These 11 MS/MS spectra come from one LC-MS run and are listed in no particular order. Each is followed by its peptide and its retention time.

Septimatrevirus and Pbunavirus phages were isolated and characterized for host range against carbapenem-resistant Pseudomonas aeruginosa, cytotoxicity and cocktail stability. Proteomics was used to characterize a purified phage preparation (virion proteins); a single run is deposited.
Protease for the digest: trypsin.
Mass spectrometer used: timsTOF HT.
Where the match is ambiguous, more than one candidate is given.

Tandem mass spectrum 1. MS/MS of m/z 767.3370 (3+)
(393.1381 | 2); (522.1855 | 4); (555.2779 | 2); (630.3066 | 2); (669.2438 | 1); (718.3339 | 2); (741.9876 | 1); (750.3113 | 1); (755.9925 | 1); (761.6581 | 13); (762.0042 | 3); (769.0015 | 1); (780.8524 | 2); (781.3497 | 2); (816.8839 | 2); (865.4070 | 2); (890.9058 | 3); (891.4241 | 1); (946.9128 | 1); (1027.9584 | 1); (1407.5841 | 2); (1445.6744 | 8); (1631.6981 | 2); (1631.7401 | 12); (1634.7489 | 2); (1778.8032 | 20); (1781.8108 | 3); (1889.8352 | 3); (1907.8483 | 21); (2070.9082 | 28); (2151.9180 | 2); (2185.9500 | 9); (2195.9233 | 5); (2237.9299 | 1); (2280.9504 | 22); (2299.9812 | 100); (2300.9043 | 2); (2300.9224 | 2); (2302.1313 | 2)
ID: NDYEFADGEKEHFYSSSFK
Match confidence: 99%
Lower-ranked matches: -
Peak identities: 2299.9812 -> precursor | 2070.9082 -> y17 | 1907.8483 -> y16 | 1778.8032 -> y15 | 761.6581 -> precursor-NH3 3+ | 1631.7401 -> y14 | 2185.9500 -> y18 | 1445.6744 -> y12 | 522.1855 -> b4 | 1889.8352 -> y16-H2O | 781.3497 -> y13 2+ isotope | 393.1381 -> b3 | 780.8524 -> y13 2+ | 865.4070 -> y7 | 555.2779 -> y5 | 718.3339 -> y6 | 630.3066 -> y10 2+ | 669.2438 -> b5
RT: 54.6 min

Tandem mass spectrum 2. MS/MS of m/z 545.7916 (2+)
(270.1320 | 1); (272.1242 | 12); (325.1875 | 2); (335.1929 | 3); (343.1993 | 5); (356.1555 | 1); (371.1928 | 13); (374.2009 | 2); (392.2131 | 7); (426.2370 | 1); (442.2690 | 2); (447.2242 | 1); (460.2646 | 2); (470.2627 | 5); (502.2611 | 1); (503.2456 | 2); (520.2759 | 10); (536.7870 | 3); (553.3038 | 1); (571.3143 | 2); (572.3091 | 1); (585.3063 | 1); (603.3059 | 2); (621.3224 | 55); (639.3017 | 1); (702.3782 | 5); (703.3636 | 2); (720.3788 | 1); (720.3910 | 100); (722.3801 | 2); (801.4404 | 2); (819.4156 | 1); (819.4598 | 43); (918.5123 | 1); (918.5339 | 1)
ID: GDVVVTQGSTK
Match confidence: 99%
Lower-ranked matches: -
Peak identities: 720.3910 -> y7 | 621.3224 -> y6 | 819.4598 -> y8 | 371.1928 -> b4 | 272.1242 -> b3 | 520.2759 -> y5 | 392.2131 -> y4 | 343.1993 -> a4 | 702.3782 -> y7-H2O | 470.2627 -> b5 | 536.7870 -> precursor-H2O 2+ | 335.1929 -> y3 | 603.3059 -> y6-H2O | 801.4404 -> y8-H2O | 442.2690 -> a5 | 374.2009 -> y4-H2O | 703.3636 -> y7-NH3 | 571.3143 -> b6 | 503.2456 -> y5-NH3 | 502.2611 -> y5-H2O | 918.5339 -> y9 | 553.3038 -> b6-H2O
RT: 27.9 min

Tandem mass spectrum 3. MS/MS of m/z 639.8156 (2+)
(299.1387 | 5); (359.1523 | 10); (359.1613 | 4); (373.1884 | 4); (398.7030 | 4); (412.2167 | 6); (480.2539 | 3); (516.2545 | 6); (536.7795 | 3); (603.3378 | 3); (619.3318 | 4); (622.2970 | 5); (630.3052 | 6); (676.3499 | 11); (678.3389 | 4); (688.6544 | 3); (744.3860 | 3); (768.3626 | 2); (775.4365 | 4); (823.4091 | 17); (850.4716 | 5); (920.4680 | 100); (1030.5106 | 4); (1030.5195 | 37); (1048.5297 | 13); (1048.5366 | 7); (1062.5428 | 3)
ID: TEQPFGEMALR
Match confidence: 99%
Lower-ranked matches: -
Peak identities: 920.4680 -> y8 | 823.4091 -> y7 | 1048.5297 -> y9 | 676.3499 -> y6 | 359.1523 -> b3 | 412.2167 -> y7 2+ | 516.2545 -> y9-NH3 2+ | 1030.5106 -> y9-H2O | 619.3318 -> y5 | 373.1884 -> int QPF
RT: 60.8 min

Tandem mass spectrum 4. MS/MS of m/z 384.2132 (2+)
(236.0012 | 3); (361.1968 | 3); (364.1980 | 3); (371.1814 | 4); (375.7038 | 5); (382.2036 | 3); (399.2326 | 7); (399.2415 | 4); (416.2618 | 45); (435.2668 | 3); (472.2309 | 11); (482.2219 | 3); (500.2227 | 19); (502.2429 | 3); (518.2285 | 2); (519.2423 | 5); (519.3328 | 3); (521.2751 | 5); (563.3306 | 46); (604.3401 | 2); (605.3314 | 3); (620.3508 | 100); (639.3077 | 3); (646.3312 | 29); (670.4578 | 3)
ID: FGFGALR
Match confidence: 90%
Lower-ranked matches: -
Peak identities: 620.3508 -> y6 | 563.3306 -> y5 | 416.2618 -> y4 | 399.2326 -> y4-NH3 | 375.7038 -> precursor-NH3 2+
RT: 60.2 min

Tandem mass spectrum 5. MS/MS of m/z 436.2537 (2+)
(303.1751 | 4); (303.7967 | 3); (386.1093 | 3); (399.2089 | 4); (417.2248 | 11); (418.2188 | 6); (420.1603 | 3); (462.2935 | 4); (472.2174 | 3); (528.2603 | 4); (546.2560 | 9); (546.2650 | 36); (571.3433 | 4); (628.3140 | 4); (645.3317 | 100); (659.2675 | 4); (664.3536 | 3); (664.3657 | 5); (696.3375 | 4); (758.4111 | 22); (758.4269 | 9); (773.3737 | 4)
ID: LLVEQNR
Match confidence: 98%
Lower-ranked matches: -
Peak identities: 645.3317 -> y5 | 546.2650 -> y4 | 758.4111 -> y6 | 417.2248 -> y3 | 528.2603 -> y4-H2O | 628.3140 -> y5-NH3 | 399.2089 -> y3-H2O
RT: 33.6 min

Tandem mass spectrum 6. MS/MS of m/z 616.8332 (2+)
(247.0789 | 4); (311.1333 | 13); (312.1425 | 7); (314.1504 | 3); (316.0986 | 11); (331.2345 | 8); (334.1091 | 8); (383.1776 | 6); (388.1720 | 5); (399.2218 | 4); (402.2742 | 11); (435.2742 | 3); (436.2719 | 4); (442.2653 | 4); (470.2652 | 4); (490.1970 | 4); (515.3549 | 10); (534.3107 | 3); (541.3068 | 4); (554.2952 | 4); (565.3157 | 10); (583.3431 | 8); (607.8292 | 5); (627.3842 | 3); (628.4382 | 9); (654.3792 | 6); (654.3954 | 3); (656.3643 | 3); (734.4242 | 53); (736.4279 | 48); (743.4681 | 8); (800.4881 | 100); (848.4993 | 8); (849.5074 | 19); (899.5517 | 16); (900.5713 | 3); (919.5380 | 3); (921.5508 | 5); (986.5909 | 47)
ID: DMSVGDLLALAK
Match confidence: 99%
Lower-ranked matches: -
Peak identities: 800.4881 -> y8 | 986.5909 -> y10 | 899.5517 -> y9 | 402.2742 -> y4 | 316.0986 -> b3-H2O | 515.3549 -> y5 | 628.4382 -> y6 | 331.2345 -> y3 | 743.4681 -> y7 | 334.1091 -> b3 | 607.8292 -> precursor-H2O 2+ | 399.2218 -> int GDLL | 247.0789 -> b2 | 490.1970 -> b5
RT: 89.7 min

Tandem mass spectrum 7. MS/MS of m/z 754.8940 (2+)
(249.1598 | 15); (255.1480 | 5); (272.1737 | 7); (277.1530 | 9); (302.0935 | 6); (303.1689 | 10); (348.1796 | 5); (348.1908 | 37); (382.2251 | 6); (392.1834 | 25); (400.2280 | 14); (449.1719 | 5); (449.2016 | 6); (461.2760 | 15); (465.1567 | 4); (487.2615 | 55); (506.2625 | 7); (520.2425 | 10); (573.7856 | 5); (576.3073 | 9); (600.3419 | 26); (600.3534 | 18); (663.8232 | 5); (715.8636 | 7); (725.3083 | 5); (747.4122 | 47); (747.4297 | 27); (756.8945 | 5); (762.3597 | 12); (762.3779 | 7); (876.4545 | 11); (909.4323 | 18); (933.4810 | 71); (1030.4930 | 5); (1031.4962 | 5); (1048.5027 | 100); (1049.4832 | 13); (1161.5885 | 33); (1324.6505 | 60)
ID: AIYIDGEFISQPR
Match confidence: 99%
Lower-ranked matches: -
Peak identities: 1048.5027 -> y9 | 933.4810 -> y8 | 1324.6505 -> y11 | 487.2615 -> y4 | 747.4122 -> y6 | 348.1908 -> b3 | 1161.5885 -> y10 | 600.3419 -> y5 | 392.1834 -> int YID | 909.4323 -> b8 | 249.1598 -> int IY-CO | 461.2760 -> b4 | 400.2280 -> y3 | 762.3597 -> b7 | 876.4545 -> y7 | 277.1530 -> int IY | 576.3073 -> b5 | 272.1737 -> y2 | 449.2016 -> int YIDG | 1031.4962 -> y9-H2O isotope | 1030.4930 -> y9-H2O | 255.1480 -> y2-NH3
RT: 67.5 min

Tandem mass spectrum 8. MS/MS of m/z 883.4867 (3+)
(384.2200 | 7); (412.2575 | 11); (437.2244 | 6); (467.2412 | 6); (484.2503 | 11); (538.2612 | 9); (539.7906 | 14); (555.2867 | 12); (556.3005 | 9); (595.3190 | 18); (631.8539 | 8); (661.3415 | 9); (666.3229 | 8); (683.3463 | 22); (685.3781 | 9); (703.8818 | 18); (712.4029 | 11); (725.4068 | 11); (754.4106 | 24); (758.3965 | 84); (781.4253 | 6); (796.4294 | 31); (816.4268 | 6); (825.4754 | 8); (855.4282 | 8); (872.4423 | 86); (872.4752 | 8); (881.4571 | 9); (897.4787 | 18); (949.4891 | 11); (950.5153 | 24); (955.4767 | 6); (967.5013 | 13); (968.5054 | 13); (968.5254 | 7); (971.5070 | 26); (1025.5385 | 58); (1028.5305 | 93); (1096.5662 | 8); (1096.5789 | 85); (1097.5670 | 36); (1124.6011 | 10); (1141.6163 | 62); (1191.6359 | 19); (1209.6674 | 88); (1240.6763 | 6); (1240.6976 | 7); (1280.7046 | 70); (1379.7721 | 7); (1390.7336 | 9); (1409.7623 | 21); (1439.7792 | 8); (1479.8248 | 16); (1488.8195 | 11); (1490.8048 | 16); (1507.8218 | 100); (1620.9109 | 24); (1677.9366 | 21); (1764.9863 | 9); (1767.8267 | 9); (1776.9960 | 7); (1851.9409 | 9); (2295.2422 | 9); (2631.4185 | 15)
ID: QNIQAQLTAGAIAQVIGVNPNQIMR
Match confidence: 99%
Lower-ranked matches: -
Peak identities: 1507.8218 -> b15 | 1028.5305 -> y9 | 1209.6674 -> b12 | 872.4423 -> y7 | 1096.5789 -> b11 | 758.3965 -> y6 | 1280.7046 -> b13 | 1141.6163 -> y10 | 1025.5385 -> b10 | 796.4294 -> b7 | 971.5070 -> y8 | 950.5153 -> b9-H2O | 1620.9109 -> b16 | 683.3463 -> b6 | 1677.9366 -> b17 | 1191.6359 -> b12-H2O | 897.4787 -> b8 | 1479.8248 -> a15 | 1490.8048 -> b15-NH3 | 555.2867 -> b5 | 484.2503 -> b4 | 412.2575 -> int IAQV | 1124.6011 -> y10-NH3 | 661.3415 -> y5 | 1390.7336 -> b14-H2O | 538.2612 -> b5-NH3 | 1439.7792 -> y13 | 666.3229 -> b6-NH3 | 968.5254 -> b9 | 1776.9960 -> b18 | 1240.6763 -> y11
RT: 95.3 min

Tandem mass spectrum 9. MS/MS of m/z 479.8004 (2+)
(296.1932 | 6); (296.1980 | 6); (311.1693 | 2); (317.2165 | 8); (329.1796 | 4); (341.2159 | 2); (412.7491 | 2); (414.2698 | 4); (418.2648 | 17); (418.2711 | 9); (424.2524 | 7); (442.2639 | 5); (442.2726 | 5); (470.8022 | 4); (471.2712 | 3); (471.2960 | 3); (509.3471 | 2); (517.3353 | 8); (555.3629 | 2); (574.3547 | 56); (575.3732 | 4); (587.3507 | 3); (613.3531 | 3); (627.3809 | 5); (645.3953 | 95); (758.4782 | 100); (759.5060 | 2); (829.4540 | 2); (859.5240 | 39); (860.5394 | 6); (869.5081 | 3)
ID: VTLAGVTIGK
Match confidence: 99%
Lower-ranked matches: -
Peak identities: 758.4782 -> y8 | 645.3953 -> y7 | 574.3547 -> y6 | 859.5240 -> y9 | 418.2648 -> y4 | 317.2165 -> y3 | 517.3353 -> y5 | 424.2524 -> b5-H2O | 296.1980 -> b3-H2O | 442.2639 -> b5 | 627.3809 -> y7-H2O | 414.2698 -> a5 | 470.8022 -> precursor-H2O 2+ | 329.1796 -> int AGVT | 471.2960 -> precursor-NH3 2+ | 341.2159 -> int LAGV
RT: 62.1 min

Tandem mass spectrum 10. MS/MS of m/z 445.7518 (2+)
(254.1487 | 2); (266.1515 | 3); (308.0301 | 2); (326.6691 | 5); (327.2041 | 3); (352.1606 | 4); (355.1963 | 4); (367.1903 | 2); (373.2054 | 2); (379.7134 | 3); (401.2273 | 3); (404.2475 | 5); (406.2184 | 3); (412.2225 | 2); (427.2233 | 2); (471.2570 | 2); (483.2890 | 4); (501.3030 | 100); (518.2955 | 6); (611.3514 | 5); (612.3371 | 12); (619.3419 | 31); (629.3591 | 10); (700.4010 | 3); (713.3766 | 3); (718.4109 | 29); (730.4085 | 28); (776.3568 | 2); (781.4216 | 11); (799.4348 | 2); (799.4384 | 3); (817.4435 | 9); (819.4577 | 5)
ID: ATVTAQATK
Match confidence: 99%
Lower-ranked matches: -
Peak identities: 619.3419 -> y6 | 718.4109 -> y7 | 518.2955 -> y5 | 819.4577 -> y8 | 355.1963 -> b4-H2O | 401.2273 -> y8-H2O 2+ | 700.4010 -> y7-H2O | 373.2054 -> b4 | 254.1487 -> b3-H2O
RT: 21.1 min

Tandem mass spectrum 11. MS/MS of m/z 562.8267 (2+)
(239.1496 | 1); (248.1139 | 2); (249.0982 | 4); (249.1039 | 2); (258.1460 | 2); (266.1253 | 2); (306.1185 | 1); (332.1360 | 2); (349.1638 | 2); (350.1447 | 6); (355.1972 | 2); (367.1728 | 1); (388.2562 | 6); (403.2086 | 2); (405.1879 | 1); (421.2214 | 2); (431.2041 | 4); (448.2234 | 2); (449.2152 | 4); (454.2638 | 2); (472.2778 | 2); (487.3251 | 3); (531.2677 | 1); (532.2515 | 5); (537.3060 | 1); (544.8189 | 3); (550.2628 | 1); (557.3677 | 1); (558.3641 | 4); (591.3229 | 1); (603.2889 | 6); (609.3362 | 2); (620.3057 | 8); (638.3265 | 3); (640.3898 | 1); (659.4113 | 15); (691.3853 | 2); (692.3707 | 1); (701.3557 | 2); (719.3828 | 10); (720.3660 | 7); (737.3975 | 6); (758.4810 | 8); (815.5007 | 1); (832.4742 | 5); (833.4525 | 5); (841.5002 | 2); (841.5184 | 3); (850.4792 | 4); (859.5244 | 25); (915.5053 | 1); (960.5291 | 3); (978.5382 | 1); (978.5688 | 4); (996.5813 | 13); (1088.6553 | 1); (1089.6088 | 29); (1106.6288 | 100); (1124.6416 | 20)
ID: QHTVTAVLQK
Match confidence: 99%
Lower-ranked matches: -
Peak identities: 859.5244 -> y8 | 1124.6416 -> precursor | 659.4113 -> y6 | 996.5813 -> y9 | 719.3828 -> b7-H2O | 758.4810 -> y7 | 720.3660 -> b7-NH3 | 737.3975 -> b7 | 388.2562 -> y3 | 350.1447 -> b3-NH3 | 833.4525 -> b8-NH3 | 832.4742 -> b8-H2O | 558.3641 -> y5 | 978.5688 -> y9-H2O | 850.4792 -> b8 | 449.2152 -> b4-NH3 | 249.0982 -> b2-NH3 | 638.3265 -> b6 | 960.5291 -> b9-H2O | 841.5184 -> y8-H2O | 487.3251 -> y4 | 266.1253 -> b2 | 258.1460 -> y2-NH3 | 349.1638 -> b3-H2O | 248.1139 -> b2-H2O | 367.1728 -> b3 | 550.2628 -> b5-NH3 | 978.5382 -> b9
RT: 35.0 min